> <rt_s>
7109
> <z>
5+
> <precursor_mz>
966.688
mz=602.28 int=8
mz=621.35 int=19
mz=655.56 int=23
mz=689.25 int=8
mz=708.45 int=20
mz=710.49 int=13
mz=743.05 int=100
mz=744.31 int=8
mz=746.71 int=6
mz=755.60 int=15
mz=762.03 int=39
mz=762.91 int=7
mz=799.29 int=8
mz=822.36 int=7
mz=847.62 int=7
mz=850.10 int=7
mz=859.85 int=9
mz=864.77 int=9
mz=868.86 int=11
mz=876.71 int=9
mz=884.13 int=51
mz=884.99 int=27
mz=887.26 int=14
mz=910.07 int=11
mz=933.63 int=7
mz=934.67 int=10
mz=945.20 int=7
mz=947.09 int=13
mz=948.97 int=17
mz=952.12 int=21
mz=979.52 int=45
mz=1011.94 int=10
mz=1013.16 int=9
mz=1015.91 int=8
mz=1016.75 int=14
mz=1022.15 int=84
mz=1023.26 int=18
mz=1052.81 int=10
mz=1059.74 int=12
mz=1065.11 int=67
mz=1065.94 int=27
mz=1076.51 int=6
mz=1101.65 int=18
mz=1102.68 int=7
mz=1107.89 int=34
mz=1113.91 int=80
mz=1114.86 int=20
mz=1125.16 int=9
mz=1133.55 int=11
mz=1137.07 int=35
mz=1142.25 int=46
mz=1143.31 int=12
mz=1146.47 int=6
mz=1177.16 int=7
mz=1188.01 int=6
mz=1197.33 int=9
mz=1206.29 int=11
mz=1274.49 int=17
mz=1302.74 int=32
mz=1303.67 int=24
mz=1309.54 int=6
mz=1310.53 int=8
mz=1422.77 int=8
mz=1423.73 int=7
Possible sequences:
1. [+229.1629]-MLFSPEEMDLSQEQPLDAQQGPPEPAQESLSGSESK[+229.1629]PK[+229.1629], 90%
Chemical formula: C200[13C]12H337N48[15N]3O72S2; Bonds covered: 15 of 37; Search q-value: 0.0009; Organism: Homo sapiens; Residues the ladder does not order: M1-F3, P5-E6, E7-D9, Q12-E13, L16-Q19, P25-G32, S33-K38
Matched peaks: 621.35 b3, 708.45 b4, 884.13 b13++, 934.67 b6, 947.09 y23+++, 952.12 y14++, 979.52 y24+++, 1016.75 y15++, 1022.15 y25+++, 1065.11 y26+++ or y16++, 1107.89 y27+++, 1113.91 y17++, 1133.55 y6, 1142.25 y18++, 1197.33 y19-H2O++, 1206.29 y19++, 1274.49 b20++, 1302.74 b21++, 1309.54 b9, 1422.77 b10, 1423.73 b10 isotope

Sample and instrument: Biological source: Homo sapiens. Peptides were produced with trypsin as the protease. MS2 spectra: CID, acquired on Orbitrap Fusion Lumos. Low-resolution MS/MS; allow 0.5 m/z on fragment masses.